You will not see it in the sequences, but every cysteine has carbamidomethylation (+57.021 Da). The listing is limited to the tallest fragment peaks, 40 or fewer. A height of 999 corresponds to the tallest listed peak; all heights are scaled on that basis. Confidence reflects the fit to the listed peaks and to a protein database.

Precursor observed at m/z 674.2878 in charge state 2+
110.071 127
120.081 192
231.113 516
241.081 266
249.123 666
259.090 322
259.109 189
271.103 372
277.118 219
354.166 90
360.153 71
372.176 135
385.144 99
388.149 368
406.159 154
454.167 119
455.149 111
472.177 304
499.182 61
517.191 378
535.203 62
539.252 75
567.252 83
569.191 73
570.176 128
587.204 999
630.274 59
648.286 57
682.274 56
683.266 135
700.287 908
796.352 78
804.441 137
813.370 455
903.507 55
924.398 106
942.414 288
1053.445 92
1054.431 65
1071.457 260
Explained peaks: 110.071 [imm. H] | 120.081 [imm. F] | 241.081 [int EE-H2O] | 249.123 [a2] | 259.090 [int EE] | 259.109 [b2-H2O] | 271.103 [y2] | 277.118 [b2] | 354.166 [int EEL-H2O] | 372.176 [int EEL] | 385.144 [y3] | 388.149 [b3-H2O] | 406.159 [b3] | 454.167 [y4-H2O] | 455.149 [y4-NH3] | 472.177 [y4] | 517.191 [b4-H2O] | 535.203 [b4] | 569.191 [y5-H2O] | 570.176 [y5-NH3] | 587.204 [y5] | 630.274 [b5-H2O] | 648.286 [b5] | 682.274 [y6-H2O] | 683.266 [y6-NH3] | 700.287 [y6] | 796.352 [y7-NH3] | 813.370 [y7] | 924.398 [y8-H2O] | 942.414 [y8] | 1053.445 [y9-H2O] | 1054.431 [y9-NH3] | 1071.457 [y9]
Best hit: EFEELIDSNHD
Confidence: 99%
Mods: none
Molecular formula: C57H82N14O24
Precursor error: -1.2 ppm
Intensity explained: 89%
Bond coverage: 8 of 10
From protein: 45 kDa calcium-binding protein (SDF4, Q9BRK5)
Measured neutral mass: 1346.561 Da

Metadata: Sample origin: Homo sapiens. Fragmentation technique: HCD.